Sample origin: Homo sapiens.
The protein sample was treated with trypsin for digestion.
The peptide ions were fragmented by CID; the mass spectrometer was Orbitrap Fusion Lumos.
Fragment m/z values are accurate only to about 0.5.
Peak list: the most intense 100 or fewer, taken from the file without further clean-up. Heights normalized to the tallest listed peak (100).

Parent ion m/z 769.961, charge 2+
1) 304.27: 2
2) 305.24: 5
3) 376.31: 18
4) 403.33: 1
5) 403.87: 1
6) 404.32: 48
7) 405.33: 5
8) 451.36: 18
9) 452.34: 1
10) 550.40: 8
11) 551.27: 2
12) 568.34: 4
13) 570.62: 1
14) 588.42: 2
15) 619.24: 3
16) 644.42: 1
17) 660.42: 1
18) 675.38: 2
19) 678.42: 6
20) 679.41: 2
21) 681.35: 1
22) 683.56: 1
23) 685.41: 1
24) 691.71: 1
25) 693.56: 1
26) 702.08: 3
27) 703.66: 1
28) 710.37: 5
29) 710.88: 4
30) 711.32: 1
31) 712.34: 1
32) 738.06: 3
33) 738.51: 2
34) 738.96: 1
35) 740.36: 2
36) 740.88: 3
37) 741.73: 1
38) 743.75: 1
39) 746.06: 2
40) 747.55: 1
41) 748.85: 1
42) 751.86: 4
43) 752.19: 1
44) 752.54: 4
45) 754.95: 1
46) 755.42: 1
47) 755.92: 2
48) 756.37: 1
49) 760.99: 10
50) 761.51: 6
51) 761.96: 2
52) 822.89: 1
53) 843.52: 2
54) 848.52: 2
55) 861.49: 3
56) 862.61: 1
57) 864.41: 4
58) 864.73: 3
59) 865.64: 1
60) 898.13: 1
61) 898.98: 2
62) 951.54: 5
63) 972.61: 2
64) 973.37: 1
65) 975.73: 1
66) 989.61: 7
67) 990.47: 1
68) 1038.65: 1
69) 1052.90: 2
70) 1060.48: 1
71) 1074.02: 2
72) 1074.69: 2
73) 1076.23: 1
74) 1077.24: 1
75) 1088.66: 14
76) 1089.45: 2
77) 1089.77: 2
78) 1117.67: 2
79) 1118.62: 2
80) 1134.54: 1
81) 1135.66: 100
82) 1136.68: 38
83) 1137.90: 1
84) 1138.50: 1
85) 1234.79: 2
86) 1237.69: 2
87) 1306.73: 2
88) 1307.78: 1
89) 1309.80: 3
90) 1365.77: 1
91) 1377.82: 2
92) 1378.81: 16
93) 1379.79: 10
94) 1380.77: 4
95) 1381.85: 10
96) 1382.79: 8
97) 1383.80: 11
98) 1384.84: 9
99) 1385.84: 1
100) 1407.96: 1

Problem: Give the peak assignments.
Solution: y1 at 451.36 | y2 at 550.40 | y3 at 678.42 | y4 at 864.41 | y5 at 951.54 | y7 at 1135.66 | y7(2+) at 568.34 | b1 at 404.32 | b4 at 675.38 | b5 at 861.49 | b6 at 989.61 | b7 at 1088.66 | y7-NH3 at 1118.62 | a1 at 376.31 | precursor-H2O(2+) at 760.99 | b1 M+1 at 405.33 | y1 M+1 at 452.34 | y2 M+1 at 551.27 | y3 M+1 at 679.41 | b5 M+1 at 862.61 | b6 M+1 at 990.47 | y7 M+1 at 1136.68

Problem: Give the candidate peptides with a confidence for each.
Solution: (tmtpro)-VPSSWQVK(tmtpro) (99%)

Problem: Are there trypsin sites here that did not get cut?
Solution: No.